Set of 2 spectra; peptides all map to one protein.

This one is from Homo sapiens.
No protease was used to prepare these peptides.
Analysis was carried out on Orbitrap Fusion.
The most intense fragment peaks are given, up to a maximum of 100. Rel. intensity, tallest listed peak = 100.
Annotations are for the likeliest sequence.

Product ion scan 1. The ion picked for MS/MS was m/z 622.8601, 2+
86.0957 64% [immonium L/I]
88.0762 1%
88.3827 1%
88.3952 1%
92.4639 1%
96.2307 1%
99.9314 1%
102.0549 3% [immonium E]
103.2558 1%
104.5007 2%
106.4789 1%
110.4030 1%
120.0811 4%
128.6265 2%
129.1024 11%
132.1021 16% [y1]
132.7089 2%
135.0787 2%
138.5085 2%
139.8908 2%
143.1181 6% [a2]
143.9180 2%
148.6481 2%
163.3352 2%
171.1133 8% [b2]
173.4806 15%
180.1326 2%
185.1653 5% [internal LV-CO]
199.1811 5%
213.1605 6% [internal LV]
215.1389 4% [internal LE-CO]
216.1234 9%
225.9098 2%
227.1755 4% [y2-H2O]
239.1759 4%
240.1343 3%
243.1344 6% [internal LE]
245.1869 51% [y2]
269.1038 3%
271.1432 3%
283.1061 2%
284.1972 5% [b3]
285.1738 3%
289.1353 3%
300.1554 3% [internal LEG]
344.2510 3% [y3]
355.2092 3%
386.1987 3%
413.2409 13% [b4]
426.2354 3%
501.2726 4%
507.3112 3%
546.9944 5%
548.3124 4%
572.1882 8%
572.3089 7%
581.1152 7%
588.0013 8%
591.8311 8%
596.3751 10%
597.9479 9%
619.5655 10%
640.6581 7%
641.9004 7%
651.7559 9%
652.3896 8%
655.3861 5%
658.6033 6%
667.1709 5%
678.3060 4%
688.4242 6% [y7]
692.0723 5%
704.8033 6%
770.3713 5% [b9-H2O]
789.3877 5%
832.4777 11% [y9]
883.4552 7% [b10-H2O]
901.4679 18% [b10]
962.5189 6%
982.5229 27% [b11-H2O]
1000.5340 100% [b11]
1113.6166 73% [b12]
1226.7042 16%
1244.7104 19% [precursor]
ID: GLLEGSSGSLVLL (0.99)

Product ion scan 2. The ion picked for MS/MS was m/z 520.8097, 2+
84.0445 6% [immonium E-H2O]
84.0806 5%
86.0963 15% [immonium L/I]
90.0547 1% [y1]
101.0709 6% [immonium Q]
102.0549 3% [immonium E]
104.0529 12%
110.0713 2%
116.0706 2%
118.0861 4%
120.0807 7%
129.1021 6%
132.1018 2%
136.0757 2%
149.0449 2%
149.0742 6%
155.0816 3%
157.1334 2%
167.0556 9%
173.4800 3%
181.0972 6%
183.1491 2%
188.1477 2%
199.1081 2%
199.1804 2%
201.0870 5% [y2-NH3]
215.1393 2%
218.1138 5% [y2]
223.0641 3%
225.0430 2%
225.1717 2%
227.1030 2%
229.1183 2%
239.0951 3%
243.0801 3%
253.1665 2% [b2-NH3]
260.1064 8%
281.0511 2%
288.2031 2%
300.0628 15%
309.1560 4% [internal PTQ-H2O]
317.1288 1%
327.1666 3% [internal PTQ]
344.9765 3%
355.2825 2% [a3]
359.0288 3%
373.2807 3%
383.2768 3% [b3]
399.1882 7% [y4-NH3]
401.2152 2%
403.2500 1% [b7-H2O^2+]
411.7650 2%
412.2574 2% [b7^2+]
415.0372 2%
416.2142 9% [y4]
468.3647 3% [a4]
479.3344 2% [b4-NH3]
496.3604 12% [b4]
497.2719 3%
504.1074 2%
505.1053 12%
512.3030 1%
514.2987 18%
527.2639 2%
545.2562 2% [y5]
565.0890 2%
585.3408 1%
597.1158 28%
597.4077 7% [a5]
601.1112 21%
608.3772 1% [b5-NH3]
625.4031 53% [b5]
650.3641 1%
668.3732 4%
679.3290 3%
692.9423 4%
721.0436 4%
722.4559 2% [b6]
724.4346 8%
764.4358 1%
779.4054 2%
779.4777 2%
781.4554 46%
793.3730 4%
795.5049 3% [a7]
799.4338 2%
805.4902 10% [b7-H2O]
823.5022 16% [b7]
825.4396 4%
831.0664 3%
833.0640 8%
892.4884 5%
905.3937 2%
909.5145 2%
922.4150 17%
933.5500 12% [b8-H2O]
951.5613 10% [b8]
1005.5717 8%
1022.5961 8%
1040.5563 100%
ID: RLILEPTQA (0.99)

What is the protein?
Midasin (MDN1, Q9NU22).